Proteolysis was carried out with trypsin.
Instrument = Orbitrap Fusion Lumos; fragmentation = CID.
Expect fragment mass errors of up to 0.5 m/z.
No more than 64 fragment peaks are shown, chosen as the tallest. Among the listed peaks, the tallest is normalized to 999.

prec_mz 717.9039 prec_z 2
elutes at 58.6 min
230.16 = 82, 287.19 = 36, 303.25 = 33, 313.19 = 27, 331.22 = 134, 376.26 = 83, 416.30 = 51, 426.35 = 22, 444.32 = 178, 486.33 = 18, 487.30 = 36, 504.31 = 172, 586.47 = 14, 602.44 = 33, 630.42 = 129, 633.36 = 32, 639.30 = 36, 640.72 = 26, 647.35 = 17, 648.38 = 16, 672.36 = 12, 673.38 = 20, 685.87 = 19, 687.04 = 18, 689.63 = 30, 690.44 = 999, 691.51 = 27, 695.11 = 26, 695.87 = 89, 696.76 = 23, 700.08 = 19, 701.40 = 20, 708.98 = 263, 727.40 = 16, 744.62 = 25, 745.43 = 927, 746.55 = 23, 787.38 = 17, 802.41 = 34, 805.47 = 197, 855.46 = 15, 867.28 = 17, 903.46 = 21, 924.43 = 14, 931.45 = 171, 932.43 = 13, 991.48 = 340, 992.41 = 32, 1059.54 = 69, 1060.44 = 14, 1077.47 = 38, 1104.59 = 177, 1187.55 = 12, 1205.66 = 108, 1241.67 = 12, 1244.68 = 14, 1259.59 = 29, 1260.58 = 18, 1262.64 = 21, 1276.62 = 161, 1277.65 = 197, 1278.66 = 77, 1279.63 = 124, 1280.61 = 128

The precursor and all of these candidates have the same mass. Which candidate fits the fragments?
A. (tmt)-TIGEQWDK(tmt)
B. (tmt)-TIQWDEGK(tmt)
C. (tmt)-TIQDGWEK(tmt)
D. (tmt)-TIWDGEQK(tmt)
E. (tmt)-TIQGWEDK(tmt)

D. b and y ions matched: 8 for A, 6 for B, 9 for C, 14 for D and 6 for E.

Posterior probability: 99%
Fragment assignments:
303.25: a1
331.22: b1
376.26: y1
416.30: a2
426.35: b2-H2O
444.32: b2
504.31: y2
602.44: a3
630.42: b3
633.36: y3
673.38: y4-NH3
690.44: y4
691.51: y4 isotope
708.98: precursor-H2O++
727.40: b4-H2O
745.43: b4
746.55: b4 isotope
802.41: b5
805.47: y5
903.46: a6
931.45: b6
932.43: b6 isotope
991.48: y6
992.41: y6 isotope
1059.54: b7
1060.44: b7 isotope
1104.59: y7